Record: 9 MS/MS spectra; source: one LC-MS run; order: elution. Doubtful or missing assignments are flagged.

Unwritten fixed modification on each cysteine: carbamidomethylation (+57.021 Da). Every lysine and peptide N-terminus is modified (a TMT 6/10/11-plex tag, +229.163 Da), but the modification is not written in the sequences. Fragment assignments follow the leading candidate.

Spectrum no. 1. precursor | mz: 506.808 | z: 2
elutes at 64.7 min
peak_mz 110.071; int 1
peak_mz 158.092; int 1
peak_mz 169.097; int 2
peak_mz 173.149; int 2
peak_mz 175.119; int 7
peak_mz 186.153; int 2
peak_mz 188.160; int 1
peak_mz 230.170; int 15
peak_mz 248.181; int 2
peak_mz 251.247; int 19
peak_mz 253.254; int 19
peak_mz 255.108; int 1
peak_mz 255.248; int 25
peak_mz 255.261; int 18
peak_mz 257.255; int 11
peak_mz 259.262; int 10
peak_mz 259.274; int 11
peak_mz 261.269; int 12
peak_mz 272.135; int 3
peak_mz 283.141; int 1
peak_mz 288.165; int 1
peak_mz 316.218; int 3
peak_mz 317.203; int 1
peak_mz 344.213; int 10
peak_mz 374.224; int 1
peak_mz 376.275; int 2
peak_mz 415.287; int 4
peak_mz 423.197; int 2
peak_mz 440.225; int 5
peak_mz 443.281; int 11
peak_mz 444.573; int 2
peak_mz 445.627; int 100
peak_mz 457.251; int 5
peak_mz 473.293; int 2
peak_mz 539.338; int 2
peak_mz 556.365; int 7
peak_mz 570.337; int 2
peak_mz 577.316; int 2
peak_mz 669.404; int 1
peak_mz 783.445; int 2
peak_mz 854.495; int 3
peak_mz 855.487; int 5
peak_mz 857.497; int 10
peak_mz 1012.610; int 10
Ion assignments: y1 175.119, y4 457.251, y5 570.337, y6 669.404, b1 344.213, b2 443.281, b3 556.365, y1-NH3 158.092, y2-NH3 272.135, y4-NH3 440.225, b3-NH3 539.338, a1 316.218, a2 415.287, p 1012.610, tag ion 230.170
Proposed peptides:
1. NVLPANR [65%]

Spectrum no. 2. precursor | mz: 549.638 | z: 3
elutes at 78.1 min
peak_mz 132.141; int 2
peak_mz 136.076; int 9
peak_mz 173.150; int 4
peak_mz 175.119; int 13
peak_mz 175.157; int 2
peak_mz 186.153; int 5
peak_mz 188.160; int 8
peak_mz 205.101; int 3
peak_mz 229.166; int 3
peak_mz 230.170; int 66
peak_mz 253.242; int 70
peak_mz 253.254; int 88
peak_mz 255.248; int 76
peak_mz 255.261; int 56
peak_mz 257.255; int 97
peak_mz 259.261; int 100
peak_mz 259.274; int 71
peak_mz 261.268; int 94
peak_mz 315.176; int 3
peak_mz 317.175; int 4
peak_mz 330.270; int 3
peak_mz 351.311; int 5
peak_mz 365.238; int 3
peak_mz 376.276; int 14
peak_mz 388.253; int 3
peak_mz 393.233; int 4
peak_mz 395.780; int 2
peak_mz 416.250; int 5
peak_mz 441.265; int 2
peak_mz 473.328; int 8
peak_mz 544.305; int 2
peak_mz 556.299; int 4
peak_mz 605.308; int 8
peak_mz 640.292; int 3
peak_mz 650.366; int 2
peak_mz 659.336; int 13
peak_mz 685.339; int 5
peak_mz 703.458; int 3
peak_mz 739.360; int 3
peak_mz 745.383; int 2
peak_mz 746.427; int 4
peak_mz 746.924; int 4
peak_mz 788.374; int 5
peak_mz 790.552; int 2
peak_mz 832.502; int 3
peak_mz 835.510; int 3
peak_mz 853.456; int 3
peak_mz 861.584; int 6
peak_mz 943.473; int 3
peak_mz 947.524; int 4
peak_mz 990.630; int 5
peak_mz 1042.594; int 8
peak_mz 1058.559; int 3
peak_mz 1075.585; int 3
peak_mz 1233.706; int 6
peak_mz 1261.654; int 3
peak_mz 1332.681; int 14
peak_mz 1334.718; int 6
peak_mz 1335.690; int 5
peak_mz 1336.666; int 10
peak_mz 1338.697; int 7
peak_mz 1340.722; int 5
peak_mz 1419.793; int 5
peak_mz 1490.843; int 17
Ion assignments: y1 175.119, y5 605.308, b1 393.233, b2 556.299, b3 685.339, b4 1042.594, a1 365.238, imm Y 136.076, tag ion 230.170
Proposed peptides:
1. YYEKPTTMR [65%]
Probable second peptide in the scan: WQDEAGKK (3+, m/z 550.33): y1 376.276, b2 544.305, b3 659.336, b4 788.374, y3 790.552, y5 990.630

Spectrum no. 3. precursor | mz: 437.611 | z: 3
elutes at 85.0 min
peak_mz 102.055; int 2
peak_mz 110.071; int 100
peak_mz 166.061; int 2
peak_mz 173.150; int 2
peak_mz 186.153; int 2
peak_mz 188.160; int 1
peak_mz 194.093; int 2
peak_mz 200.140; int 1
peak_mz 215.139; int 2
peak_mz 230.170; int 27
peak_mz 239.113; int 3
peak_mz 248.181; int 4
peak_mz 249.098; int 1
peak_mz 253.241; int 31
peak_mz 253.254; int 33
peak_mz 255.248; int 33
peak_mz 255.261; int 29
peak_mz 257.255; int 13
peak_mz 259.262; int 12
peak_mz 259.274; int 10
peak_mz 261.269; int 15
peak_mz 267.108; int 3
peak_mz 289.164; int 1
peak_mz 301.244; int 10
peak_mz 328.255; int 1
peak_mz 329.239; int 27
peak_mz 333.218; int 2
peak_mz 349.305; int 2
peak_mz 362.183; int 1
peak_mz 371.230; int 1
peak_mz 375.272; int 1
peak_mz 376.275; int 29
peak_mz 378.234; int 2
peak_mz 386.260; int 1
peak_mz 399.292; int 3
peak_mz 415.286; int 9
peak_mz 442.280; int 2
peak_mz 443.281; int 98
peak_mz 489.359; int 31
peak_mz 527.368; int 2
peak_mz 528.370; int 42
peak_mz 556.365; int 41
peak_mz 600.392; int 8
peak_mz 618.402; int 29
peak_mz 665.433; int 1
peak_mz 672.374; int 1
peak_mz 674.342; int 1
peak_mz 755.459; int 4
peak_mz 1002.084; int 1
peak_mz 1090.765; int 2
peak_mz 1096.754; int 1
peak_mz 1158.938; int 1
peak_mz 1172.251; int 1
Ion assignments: y1 376.275, y2 489.359, y3 618.402, y4 755.459, y4^2 378.234, b1 329.239, b2 443.281, b3 556.365, y3-H2O 600.392, a1 301.244, a2 415.286, a3 528.370, internal HE-CO 239.113, internal HE-H2O 249.098, internal HE 267.108, imm E 102.055, imm H 110.071, tag ion 230.170
Proposed peptides:
1. VNIHELK [95%]
Formula: C54[13C]8H105N13[15N]2O15
Calculated mass: 1309.8124 Da

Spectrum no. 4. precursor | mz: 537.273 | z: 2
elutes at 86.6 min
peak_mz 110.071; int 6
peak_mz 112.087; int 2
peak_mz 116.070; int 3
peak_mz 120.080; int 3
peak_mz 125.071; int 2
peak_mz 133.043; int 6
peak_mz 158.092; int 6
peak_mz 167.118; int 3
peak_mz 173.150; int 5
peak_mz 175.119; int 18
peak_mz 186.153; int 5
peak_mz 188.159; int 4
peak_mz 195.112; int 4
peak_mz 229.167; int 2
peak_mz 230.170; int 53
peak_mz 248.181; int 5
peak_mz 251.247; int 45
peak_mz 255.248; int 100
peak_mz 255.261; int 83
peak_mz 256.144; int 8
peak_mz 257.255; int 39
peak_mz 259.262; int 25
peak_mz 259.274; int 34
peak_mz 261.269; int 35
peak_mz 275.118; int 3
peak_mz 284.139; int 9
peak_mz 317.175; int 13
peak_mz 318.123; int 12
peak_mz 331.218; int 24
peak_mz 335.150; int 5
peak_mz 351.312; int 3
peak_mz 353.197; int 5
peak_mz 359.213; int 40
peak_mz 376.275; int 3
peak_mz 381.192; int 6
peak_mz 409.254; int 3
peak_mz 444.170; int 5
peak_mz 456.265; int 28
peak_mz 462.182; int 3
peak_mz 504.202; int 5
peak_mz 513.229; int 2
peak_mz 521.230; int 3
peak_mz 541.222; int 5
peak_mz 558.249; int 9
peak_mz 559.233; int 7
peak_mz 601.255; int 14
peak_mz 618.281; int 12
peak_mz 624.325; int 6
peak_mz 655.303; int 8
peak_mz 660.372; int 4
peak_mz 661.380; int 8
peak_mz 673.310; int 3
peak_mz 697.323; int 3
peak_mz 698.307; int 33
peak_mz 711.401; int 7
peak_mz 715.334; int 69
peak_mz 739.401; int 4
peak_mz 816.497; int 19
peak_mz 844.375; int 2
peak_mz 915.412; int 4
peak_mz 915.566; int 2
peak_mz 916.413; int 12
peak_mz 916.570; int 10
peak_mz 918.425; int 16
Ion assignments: nothing assigned
Proposed peptides: unidentified

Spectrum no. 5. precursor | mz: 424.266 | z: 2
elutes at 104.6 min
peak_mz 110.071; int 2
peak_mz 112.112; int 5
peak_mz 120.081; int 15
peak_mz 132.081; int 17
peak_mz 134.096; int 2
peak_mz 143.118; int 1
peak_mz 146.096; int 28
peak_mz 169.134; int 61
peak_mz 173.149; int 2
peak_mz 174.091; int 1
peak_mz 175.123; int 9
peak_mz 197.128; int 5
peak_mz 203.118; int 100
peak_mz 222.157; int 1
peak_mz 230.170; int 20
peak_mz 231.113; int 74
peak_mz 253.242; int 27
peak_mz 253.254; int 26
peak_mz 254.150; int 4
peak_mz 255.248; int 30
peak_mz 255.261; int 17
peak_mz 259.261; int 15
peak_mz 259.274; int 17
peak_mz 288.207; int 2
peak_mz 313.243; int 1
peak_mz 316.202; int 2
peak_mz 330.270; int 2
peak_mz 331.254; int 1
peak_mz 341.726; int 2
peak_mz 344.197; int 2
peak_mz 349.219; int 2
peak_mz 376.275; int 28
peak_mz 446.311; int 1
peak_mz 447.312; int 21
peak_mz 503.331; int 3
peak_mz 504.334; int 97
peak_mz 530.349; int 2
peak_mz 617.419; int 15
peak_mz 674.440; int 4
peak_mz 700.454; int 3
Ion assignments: nothing assigned
Proposed peptides: none found

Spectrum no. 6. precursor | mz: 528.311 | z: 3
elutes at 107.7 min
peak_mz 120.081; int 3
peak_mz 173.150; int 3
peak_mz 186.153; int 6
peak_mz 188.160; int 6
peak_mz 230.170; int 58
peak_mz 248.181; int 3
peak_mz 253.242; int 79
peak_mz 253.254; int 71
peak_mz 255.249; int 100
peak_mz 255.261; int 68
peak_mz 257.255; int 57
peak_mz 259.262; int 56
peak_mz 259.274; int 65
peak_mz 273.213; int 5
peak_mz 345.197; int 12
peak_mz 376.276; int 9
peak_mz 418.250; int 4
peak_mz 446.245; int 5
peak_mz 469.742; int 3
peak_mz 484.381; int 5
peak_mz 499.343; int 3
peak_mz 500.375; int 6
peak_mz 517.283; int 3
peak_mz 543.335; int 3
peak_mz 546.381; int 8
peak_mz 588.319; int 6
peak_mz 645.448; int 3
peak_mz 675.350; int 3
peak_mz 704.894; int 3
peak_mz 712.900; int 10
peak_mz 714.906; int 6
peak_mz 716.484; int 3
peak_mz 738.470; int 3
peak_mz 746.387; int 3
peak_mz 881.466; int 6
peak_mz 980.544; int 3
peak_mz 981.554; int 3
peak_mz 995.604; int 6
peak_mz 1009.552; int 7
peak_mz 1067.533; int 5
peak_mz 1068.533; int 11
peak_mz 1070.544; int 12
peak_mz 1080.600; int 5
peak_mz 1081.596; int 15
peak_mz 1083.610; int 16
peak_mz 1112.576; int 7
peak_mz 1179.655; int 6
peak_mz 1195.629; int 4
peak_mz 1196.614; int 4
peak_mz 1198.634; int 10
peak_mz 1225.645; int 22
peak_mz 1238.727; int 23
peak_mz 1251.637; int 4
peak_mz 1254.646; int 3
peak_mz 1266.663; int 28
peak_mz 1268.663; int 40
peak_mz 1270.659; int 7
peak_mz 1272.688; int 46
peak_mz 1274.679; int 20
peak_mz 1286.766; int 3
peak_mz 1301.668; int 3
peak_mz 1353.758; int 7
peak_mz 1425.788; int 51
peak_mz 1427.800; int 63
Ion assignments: nothing assigned
Proposed peptides: not identified

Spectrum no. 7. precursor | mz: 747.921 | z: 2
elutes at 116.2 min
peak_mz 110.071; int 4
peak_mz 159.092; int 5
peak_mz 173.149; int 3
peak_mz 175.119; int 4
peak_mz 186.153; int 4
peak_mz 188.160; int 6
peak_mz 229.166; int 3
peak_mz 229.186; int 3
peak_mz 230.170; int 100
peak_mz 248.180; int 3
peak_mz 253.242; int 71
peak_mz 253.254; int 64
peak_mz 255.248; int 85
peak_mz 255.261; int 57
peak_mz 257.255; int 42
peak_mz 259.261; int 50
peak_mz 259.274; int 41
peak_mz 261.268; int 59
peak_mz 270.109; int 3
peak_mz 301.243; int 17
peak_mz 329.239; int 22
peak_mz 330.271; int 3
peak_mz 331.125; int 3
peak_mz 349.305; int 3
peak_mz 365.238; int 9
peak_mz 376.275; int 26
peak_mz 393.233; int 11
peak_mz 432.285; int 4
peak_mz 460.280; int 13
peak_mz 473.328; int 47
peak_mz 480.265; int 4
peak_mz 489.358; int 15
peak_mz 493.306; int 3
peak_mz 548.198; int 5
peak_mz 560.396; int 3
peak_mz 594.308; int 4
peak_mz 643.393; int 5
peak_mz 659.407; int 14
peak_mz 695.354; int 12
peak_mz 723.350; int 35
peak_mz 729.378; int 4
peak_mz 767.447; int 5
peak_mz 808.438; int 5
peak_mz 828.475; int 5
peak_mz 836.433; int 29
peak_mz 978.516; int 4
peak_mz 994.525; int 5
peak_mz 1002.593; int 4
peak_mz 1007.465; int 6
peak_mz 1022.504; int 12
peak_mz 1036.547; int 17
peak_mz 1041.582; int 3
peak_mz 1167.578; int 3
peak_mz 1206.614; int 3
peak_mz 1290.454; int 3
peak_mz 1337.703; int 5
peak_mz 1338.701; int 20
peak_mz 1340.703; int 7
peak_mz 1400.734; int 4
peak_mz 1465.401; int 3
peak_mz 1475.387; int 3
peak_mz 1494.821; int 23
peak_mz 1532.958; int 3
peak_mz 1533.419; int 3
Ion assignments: y1 376.275, y2 473.328, y3 659.407, b1 393.233, b2 480.265, b3 594.308, b4 723.350, b5 836.433, b6 1022.504, a1 365.238, a4 695.354, a5 808.438, a6 994.525, imm W 159.092, tag ion 230.170
Proposed peptides:
1. YSNEIWPK [90%]
Formula: C65[13C]8H109N13[15N]2O18
Calculated mass: 1493.8284 Da

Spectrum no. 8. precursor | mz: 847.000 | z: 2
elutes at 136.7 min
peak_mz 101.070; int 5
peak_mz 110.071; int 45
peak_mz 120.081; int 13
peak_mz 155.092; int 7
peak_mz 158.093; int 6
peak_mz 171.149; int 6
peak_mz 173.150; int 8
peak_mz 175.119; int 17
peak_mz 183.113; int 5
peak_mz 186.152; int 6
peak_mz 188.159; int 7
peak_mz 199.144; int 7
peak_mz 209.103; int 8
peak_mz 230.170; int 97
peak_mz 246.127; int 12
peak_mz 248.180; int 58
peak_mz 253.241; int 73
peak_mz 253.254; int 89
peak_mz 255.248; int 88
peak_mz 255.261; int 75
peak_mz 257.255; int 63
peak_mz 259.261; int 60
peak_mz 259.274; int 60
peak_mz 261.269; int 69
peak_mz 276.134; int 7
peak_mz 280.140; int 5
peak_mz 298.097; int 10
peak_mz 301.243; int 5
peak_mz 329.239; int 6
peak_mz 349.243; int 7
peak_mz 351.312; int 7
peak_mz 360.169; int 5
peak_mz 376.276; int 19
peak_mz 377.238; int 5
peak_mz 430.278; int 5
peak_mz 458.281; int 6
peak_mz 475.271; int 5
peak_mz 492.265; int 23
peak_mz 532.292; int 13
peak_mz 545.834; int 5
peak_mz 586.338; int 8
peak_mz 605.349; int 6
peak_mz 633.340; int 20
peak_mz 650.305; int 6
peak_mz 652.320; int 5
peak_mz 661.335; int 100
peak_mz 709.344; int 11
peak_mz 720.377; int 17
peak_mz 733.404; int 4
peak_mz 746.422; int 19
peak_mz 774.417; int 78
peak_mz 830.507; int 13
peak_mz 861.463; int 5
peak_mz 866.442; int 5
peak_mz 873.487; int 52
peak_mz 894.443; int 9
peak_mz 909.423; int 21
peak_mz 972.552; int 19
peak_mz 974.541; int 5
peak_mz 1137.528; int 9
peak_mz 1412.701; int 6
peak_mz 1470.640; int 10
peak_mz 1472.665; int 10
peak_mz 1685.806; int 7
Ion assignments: y1 376.276, b1 329.239, b2 458.281, b3 586.338, b4 733.404, b5 861.463, b6 974.541, a1 301.243, a2 430.278, imm Q 101.070, imm F 120.081, tag ion 230.170
Proposed peptides:
1. VEQFQLLETK [70%]
Probable second peptide in the scan: FDIDSSM(ox)AFQMR (2+, m/z 846.90): y1 175.119, b2 492.265, b3 605.349, y5 652.320, b4 720.377, b6 894.443

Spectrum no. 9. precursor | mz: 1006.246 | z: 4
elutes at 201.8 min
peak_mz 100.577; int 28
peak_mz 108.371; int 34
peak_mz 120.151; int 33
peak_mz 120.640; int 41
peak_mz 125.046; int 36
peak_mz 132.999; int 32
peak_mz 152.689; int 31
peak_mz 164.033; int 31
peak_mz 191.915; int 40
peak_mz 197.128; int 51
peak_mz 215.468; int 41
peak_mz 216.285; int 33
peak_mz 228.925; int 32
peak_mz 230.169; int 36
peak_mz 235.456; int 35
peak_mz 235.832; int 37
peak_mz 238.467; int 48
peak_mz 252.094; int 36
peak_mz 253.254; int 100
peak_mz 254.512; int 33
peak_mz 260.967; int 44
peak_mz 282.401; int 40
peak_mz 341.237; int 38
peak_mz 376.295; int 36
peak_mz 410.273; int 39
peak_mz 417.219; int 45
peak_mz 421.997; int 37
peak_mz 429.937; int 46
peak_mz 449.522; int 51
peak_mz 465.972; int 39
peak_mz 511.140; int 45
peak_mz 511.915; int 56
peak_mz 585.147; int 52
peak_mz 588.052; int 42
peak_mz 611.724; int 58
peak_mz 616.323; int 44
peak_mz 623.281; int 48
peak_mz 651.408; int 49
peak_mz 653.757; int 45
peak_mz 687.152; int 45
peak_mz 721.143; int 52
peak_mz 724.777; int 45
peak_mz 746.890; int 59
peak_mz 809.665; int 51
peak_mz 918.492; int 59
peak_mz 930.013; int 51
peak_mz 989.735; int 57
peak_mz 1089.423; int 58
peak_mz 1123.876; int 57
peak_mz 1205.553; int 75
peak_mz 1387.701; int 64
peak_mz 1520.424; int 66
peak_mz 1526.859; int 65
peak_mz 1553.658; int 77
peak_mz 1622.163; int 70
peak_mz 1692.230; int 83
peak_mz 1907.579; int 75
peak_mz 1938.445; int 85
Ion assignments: nothing assigned
Proposed peptides: unknown

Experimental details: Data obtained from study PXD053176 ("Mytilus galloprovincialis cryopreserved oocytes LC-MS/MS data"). Sample source (organism): Mytilus galloprovincialis. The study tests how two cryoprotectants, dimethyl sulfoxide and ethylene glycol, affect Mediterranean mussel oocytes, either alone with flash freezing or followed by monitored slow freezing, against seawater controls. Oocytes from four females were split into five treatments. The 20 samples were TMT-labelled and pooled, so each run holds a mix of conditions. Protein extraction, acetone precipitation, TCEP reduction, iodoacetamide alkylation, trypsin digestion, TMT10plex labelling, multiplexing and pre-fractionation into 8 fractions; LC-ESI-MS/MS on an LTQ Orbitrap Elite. Recorded for this sample: material: oocytes; multiplexed conditions: seawater control, DMSO 1.5 M, ethylene glycol 1.5 M, each cryoprotectant with flash freezing or monitored slow freezing; fraction: 5. Enzyme used for proteolysis: trypsin. The peptides were measured on LTQ Orbitrap Elite.